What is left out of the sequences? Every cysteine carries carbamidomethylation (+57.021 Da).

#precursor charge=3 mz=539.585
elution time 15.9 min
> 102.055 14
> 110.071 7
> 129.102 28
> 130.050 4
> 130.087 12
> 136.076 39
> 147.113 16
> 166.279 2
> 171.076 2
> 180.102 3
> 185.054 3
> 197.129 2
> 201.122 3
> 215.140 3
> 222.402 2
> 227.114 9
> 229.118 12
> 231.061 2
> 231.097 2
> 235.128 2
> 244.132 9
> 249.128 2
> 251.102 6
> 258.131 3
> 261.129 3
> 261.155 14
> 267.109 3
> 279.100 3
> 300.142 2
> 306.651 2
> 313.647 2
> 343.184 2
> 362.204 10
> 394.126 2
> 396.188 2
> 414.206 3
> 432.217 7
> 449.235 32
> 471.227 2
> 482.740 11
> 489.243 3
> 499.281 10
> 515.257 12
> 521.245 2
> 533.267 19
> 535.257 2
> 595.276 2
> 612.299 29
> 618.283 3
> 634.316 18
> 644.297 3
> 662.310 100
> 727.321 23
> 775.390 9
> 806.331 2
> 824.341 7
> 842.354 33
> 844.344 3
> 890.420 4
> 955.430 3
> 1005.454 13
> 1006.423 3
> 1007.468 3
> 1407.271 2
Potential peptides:
#1 SRSTTELDDYSTNK (high)
Modified residues: none | Molecular formula: C65H105N19O29 | Explained intensity: 84% | Backbone bonds with an ion: 10 of 13 | Measured neutral mass: 1615.733 Da | Order taken from the database: S1-T4
Fragment matches:
| m/z | ion |
|---|---|
| 147.113 | y1+ |
| 261.155 | y2+ |
| 362.204 | y3+ |
| 449.235 | y4+ |
| 612.299 | y5+ |
| 306.651 | y5++ |
| 727.321 | y6+ |
| 842.354 | y7+ |
| 955.430 | y8+ |
| 432.217 | b4+ |
| 533.267 | b5+ |
| 662.310 | b6+ |
| 775.390 | b7+ |
| 890.420 | b8+ |
| 1005.454 | b9+ |
| 129.102 | y1-H2O+ |
| 130.087 | y1-NH3+ |
| 244.132 | y2-NH3+ |
| 595.276 | y5-NH3+ |
| 824.341 | y7-H2O+ |
| 227.114 | b2-NH3+ |
| 414.206 | b4-H2O+ |
| 515.257 | b5-H2O+ |
| 258.131 | b5-H2O++ |
| 644.297 | b6-H2O+ |
| 634.316 | a6+ |
| 201.122 | int(LD-CO) |
| 229.118 | int(LD) |
| 231.061 | int(DD) |
| 231.097 | int(TE) |
| 251.102 | int(YS) |
| 279.100 | int(DY) |
| 394.126 | int(DDY) |
| 102.055 | imm(E) |
| 136.076 | imm(Y) |

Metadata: organism=Homo sapiens. Experimental condition: method: Q Exactive, LC-MS/MS. The protease used was trypsin. Fragmentation mode: HCD.